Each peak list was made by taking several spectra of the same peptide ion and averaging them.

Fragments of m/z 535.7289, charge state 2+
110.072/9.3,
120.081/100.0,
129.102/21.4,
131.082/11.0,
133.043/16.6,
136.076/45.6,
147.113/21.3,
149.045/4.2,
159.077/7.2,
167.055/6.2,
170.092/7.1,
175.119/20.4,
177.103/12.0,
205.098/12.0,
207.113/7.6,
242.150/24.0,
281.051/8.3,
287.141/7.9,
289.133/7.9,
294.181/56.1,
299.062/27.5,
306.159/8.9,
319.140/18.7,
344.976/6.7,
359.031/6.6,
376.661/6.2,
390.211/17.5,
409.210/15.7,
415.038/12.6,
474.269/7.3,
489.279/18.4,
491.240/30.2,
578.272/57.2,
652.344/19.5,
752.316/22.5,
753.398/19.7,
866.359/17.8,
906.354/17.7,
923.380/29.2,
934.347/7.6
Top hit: FGNM[Carbamyl]SGQMR
Confidence: secure
Mods: carbamylation on M4
Chemical formula: C42H67N15O14S2
Calculated mass: 1069.4433 Da
Explained intensity: 47%
Cleavages seen: 7 of 8
Residues the ladder does not order: G6-Q7
Labelled peaks:
110.072/9.3 <?>,
120.081/100.0 <F immonium>,
129.102/21.4 <?>,
131.082/11.0 <?>,
133.043/16.6 <?>,
136.076/45.6 <?>,
147.113/21.3 <?>,
149.045/4.2 <?>,
159.077/7.2 <?>,
167.055/6.2 <?>,
170.092/7.1 <?>,
175.119/20.4 <y1>,
177.103/12.0 <a2>,
205.098/12.0 <b2>,
207.113/7.6 <?>,
242.150/24.0 <?>,
281.051/8.3 <?>,
287.141/7.9 <?>,
289.133/7.9 <y2-NH3>,
294.181/56.1 <?>,
299.062/27.5 <?>,
306.159/8.9 <y2>,
319.140/18.7 <b3>,
344.976/6.7 <?>,
359.031/6.6 <?>,
376.661/6.2 <y6^2+>,
390.211/17.5 <?>,
409.210/15.7 <?>,
415.038/12.6 <?>,
474.269/7.3 <?>,
489.279/18.4 <?>,
491.240/30.2 <y4>,
578.272/57.2 <y5>,
652.344/19.5 <?>,
752.316/22.5 <y6>,
753.398/19.7 <?>,
866.359/17.8 <y7>,
906.354/17.7 <y8-NH3>,
923.380/29.2 <y8>,
934.347/7.6 <?>

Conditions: The sample under study is from Escherichia coli. Fragmentation was done with HCD.